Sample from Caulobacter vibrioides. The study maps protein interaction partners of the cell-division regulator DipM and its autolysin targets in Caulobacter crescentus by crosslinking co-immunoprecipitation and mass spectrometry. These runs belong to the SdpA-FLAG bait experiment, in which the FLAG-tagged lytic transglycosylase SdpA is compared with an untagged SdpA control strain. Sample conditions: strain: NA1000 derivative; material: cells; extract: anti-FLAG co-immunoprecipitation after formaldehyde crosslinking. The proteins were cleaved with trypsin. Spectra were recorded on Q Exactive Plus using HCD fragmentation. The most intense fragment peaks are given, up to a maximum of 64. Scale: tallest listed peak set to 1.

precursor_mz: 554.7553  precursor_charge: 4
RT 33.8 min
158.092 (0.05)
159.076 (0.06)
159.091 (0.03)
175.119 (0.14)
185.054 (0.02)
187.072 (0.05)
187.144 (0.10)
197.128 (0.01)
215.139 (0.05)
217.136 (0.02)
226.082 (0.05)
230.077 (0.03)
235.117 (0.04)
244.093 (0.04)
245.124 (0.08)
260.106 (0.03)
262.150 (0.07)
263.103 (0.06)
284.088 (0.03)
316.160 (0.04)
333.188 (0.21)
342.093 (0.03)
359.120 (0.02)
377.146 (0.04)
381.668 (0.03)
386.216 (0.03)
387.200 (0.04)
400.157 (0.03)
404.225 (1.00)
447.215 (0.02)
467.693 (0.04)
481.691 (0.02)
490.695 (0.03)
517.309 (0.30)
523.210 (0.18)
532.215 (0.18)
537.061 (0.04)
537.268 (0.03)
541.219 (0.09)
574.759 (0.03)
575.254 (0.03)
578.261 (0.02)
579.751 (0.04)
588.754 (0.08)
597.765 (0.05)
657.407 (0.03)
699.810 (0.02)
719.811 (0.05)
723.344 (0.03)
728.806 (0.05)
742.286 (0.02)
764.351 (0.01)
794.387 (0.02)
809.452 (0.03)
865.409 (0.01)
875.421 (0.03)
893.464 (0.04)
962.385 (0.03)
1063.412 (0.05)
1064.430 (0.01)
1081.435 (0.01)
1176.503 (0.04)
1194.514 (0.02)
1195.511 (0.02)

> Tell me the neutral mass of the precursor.
Evaluating 4 × (m/z − 1.00728) gives 2214.992 Da.

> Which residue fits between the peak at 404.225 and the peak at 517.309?
Spacing 113.084 -> leucine or isoleucine (L/I), residue mass 113.084.

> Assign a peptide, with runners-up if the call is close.
1. EGDPHSHGYTLFDNEIAASR (prob. 0.99)

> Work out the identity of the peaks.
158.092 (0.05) y1-NH3
159.076 (0.06) a2
159.091 (0.03) unassigned
175.119 (0.14) y1
185.054 (0.02) unassigned
187.072 (0.05) b2
187.144 (0.10) internal TL-CO
197.128 (0.01) internal TL-H2O
215.139 (0.05) internal TL
217.136 (0.02) unassigned
226.082 (0.05) internal NE-H2O
230.077 (0.03) internal DN
235.117 (0.04) internal PH
244.093 (0.04) internal NE
245.124 (0.08) y2-NH3
260.106 (0.03) unassigned
262.150 (0.07) y2
263.103 (0.06) internal FD
284.088 (0.03) b3-H2O
316.160 (0.04) y3-NH3
333.188 (0.21) y3
342.093 (0.03) unassigned
359.120 (0.02) internal DNE
377.146 (0.04) internal FDN
381.668 (0.03) unassigned
386.216 (0.03) y4-H2O
387.200 (0.04) y4-NH3
400.157 (0.03) b8-H2O^2+
404.225 (1.00) y4
447.215 (0.02) unassigned
467.693 (0.04) unassigned
481.691 (0.02) b9-H2O^2+
490.695 (0.03) b9^2+
517.309 (0.30) y5
523.210 (0.18) unassigned
532.215 (0.18) b10-H2O^2+
537.061 (0.04) unassigned
537.268 (0.03) unassigned
541.219 (0.09) b10^2+
574.759 (0.03) unassigned
575.254 (0.03) unassigned
578.261 (0.02) unassigned
579.751 (0.04) unassigned
588.754 (0.08) b11-H2O^2+
597.765 (0.05) b11^2+
657.407 (0.03) unassigned
699.810 (0.02) unassigned
719.811 (0.05) b13-H2O^2+
723.344 (0.03) unassigned
728.806 (0.05) b13^2+
742.286 (0.02) b7-H2O
764.351 (0.01) unassigned
794.387 (0.02) unassigned
809.452 (0.03) unassigned
865.409 (0.01) unassigned
875.421 (0.03) y8
893.464 (0.04) unassigned
962.385 (0.03) b9-H2O
1063.412 (0.05) b10-H2O
1064.430 (0.01) unassigned
1081.435 (0.01) b10
1176.503 (0.04) b11-H2O
1194.514 (0.02) b11
1195.511 (0.02) b11 M+1

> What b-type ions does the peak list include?
b2, b9, b10, b11 and b13.

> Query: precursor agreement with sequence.
The theoretical value, m/z 554.7555, yields a relative error of -0.4 ppm.

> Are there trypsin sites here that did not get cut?
Zero missed sites.

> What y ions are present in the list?
y1, y2, y3, y4, y5 and y8.